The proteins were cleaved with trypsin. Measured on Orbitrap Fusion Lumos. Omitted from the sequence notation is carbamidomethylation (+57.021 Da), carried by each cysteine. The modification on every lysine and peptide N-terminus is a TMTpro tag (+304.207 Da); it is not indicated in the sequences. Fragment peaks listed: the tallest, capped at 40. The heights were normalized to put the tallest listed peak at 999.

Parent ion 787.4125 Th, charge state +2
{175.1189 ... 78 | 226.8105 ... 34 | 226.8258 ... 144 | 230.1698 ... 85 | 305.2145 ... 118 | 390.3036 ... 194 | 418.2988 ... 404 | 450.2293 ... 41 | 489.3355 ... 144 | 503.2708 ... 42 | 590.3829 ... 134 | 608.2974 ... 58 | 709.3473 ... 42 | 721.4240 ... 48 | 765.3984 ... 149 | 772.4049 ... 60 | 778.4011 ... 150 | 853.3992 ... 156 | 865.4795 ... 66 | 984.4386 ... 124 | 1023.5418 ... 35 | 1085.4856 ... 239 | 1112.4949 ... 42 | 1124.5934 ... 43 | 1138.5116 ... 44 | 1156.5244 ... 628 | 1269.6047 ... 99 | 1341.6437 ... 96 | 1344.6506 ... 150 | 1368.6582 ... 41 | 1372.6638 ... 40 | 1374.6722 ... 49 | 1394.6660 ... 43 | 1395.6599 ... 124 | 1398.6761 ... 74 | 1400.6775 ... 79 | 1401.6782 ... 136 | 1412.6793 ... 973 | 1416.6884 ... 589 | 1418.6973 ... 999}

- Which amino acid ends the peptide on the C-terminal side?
  R, that is, arginine.

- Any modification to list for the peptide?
  None to report.

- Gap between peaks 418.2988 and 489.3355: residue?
  Taking the difference yields 71.0367, in agreement with alanine (A), residue mass 71.0371.

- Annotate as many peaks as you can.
  175.1189: y1 +R, 450.2293: y4 +SST, 608.2974: y6 +GT, 709.3473: y7 +T, 853.3992: y9 +GS, 984.4386: y10 +M, 1085.4856: y11 +T, 1156.5244: y12 +A, 418.2988: b1 +I, 489.3355: b2 +A, 590.3829: b3 +T, 721.4240: b4 +M, 865.4795: b6 +GS, 1023.5418: b8 +TG, 1124.5934: b9 +T, 1138.5116: y12-H2O, 390.3036: a1, 778.4011: precursor-H2O^2, 305.2145: cleaved tag

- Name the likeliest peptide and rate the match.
  IATMGSTGTSSTR
Reliability: 0.99

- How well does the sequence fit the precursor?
  The expected m/z is 787.4124, making the error +0.1 ppm.

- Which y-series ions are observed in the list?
  y1, y4, y6, y7, y9, y10, y11 and y12.